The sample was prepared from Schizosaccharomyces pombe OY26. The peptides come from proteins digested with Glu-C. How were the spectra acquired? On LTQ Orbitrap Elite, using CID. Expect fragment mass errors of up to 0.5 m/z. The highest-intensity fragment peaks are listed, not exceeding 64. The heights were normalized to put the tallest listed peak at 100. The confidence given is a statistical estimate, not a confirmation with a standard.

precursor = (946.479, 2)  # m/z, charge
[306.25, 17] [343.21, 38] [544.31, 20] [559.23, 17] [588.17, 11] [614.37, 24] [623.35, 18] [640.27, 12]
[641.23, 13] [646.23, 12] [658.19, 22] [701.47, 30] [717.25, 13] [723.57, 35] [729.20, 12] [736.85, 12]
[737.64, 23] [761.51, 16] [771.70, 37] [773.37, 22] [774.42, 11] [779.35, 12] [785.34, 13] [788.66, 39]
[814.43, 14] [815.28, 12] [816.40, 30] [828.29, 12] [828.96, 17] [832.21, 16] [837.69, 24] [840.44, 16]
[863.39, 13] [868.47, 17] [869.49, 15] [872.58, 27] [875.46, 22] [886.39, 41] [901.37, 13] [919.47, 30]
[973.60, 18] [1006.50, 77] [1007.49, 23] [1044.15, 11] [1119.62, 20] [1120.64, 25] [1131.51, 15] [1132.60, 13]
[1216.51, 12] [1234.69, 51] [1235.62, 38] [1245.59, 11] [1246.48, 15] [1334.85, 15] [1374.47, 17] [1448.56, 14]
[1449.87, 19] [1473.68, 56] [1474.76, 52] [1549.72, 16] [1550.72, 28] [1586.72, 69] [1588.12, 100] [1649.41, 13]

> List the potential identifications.
NEVTDVDISSADKVLSSL (prob. 99%)

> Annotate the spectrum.
y_10 1006.50, b_15 1586.72, b_14 1473.68, b_14 isotope 1474.76, y_12 1234.69, b_8 886.39, y_12 isotope 1235.62, b_3 343.21, y_9 919.47, y_10 isotope 1007.49, b_7 773.37, b_6 658.19, y_11 1119.62, b_8-H2O 868.47, b_13 1374.47, b_5 559.23, y_3 306.25, y_15 1549.72, y_7 761.51, b_11 1131.51, b_12 1246.48, y_8-H2O 814.43, b_6-NH3 641.23, b_11 isotope 1132.60, b_6-H2O 640.27, b_7 isotope 774.42